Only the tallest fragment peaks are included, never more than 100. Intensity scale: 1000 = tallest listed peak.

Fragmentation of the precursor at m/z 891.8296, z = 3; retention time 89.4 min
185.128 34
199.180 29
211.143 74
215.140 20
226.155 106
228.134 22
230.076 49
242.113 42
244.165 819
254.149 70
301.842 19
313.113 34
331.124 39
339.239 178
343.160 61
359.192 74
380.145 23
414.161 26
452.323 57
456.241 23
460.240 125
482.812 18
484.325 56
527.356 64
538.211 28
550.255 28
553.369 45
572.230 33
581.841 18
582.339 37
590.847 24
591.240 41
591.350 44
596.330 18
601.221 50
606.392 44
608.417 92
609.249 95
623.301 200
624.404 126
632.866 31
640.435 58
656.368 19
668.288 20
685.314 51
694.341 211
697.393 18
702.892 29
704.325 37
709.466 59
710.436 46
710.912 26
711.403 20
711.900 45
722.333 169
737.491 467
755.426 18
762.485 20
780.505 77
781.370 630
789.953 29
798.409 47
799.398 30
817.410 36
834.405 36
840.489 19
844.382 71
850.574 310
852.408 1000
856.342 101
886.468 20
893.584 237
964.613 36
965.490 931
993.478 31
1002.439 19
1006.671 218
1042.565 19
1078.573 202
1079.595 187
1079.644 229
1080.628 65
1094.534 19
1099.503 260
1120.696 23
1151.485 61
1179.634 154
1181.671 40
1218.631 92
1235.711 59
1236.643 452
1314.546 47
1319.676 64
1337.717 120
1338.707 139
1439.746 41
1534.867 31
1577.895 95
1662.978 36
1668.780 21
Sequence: GVPIKLTALINDTTGTLIASAYTDPK, probability 99%
Formula: C120H201N29O39
Error: +1.2 ppm
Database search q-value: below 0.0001
Measured neutral mass: 2672.467 Da
Explained peaks: {"int AL": 185.128, "int PI": 211.143, "int LT": 215.140, "a3": 226.155, "int IN": 228.134, "int ND": 230.076, "y2": 244.165, "b3": 254.149, "int NDT-H2O": 313.113, "int NDT": 331.124, "int PIK": 339.239, "int IND": 343.160, "y3": 359.192, "int YTD": 380.145, "int PIKL": 452.323, "int LIND": 456.241, "y4": 460.240, "int PIKLT": 553.369, "b6": 608.417, "y5": 623.301, "int PIKLTA": 624.404, "y6": 694.341, "b7": 709.466, "b14-NH3^2+": 710.912, "b8-H2O": 762.485, "b8": 780.505, "y7": 781.370, "b16-NH3^2+": 789.953, "y16^2+": 834.405, "y8": 852.408, "b9": 893.584, "y9": 965.490, "b10": 1006.671, "y10": 1078.573, "b11": 1120.696, "y11": 1179.634, "y12-H2O": 1218.631, "y12": 1236.643, "y13-H2O": 1319.676, "b16-H2O": 1577.895}

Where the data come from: The material is from Sordaria macrospora. Recorded for this sample: strain: R19027 (wild type); genotype: wild type; genome: PRJNA391581; material: mycelium; time: 7 days; medium: BMM liquid medium; method: trypsin digestion, pH 8. Digestion: trypsin.